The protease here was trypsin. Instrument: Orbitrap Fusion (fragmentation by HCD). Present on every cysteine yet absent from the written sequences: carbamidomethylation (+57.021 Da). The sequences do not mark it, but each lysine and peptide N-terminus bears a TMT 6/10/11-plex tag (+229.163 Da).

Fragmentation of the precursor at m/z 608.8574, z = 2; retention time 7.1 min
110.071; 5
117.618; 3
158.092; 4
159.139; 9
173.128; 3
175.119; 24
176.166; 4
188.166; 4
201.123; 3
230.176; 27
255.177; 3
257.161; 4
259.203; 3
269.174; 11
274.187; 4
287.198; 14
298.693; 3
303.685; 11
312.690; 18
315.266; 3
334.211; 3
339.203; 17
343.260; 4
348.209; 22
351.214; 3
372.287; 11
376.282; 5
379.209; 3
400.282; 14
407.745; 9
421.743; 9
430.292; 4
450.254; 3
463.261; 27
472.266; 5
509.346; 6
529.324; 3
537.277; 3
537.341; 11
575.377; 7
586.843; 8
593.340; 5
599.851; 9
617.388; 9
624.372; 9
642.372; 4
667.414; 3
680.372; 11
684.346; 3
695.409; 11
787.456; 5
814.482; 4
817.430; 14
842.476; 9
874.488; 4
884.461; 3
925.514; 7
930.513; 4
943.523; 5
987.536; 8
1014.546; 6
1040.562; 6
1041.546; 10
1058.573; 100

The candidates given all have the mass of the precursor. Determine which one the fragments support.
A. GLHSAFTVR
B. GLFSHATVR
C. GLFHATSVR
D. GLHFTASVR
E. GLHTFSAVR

Answer: A, GLHSAFTVR. The counts of b and y ions that match are 16 for A, 9 for B, 7 for C, 9 for D and 9 for E.

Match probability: 99%
Fragment ions: {"immonium H": 110.071, "y1-NH3": 158.092, "int. TV-CO": 173.128, "y1": 175.119, "int. TV": 201.123, "y2-NH3": 257.161, "a1": 259.203, "y2": 274.187, "b1": 287.198, "b4-H2O(2+)": 303.685, "b4(2+)": 312.690, "b5-H2O(2+)": 339.203, "b5(2+)": 348.209, "a2": 372.287, "b2": 400.282, "b6(2+)": 421.743, "b7-H2O(2+)": 463.261, "b7(2+)": 472.266, "a3": 509.346, "b3": 537.341, "y5": 593.340, "parent-H2O(2+)": 599.851, "b4": 624.372, "a5": 667.414, "y6": 680.372, "b5": 695.409, "a6": 814.482, "y7": 817.430, "b6": 842.476, "b7-H2O": 925.514, "y8": 930.513, "b7": 943.523}